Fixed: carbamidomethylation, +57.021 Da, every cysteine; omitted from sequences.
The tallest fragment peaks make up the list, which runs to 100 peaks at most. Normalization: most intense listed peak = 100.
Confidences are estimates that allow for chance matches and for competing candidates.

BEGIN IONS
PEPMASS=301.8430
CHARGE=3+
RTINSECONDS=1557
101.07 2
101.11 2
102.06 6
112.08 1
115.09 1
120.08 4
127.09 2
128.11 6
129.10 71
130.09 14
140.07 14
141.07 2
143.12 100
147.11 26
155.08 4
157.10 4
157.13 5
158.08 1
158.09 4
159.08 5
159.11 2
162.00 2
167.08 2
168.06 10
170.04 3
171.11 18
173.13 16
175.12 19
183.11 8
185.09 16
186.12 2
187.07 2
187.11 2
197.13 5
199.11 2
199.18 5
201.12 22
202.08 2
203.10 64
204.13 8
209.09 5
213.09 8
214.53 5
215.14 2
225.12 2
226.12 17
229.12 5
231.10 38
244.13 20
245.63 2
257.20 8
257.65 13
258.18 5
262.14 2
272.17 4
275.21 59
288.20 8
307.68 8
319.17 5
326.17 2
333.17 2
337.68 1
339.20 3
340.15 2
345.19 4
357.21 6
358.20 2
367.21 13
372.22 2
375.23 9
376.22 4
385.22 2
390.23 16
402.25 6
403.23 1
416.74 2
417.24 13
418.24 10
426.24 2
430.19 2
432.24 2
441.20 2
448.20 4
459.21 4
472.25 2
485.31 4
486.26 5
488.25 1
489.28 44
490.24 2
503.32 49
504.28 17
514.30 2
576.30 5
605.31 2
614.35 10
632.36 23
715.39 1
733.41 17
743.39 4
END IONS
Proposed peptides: {"AVTELDKK": "99%"}
Formula: C39H70N10O14 | Calculated monoisotopic mass: 902.5073 Da | Explained intensity: 47% | Bond coverage: 7 of 7 | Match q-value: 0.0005 | Source protein: Hemicentin-1 (HMCN1, A0A2B4SKM3) | Species: Stylophora pistillata | Residues the ladder does not order: none
Identified fragments: 101.11: Imm-K | 102.06: Imm-E | 129.10: y1-H2O | 130.09: y1-NH3 | 143.12: a2 | 147.11: y1 | 171.11: b2 | 187.11: y3-NH3++ | 257.20: y2-H2O | 258.18: y2-NH3 | 275.21: y2 | 307.68: y5-H2O++ | 357.21: internal LDK | 358.20: y6-H2O++ | 367.21: y6++ | 372.22: y3-H2O | 390.23: y3 | 416.74: y7++ | 459.21: internal TELD | 485.31: y4-H2O | 486.26: internal ELDK | 503.32: y4 | 614.35: y5-H2O | 632.36: y5 | 715.39: y6-H2O | 733.41: y6

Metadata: The peptides come from proteins digested with trypsin. For these measurements the instrument was Q Exactive HF.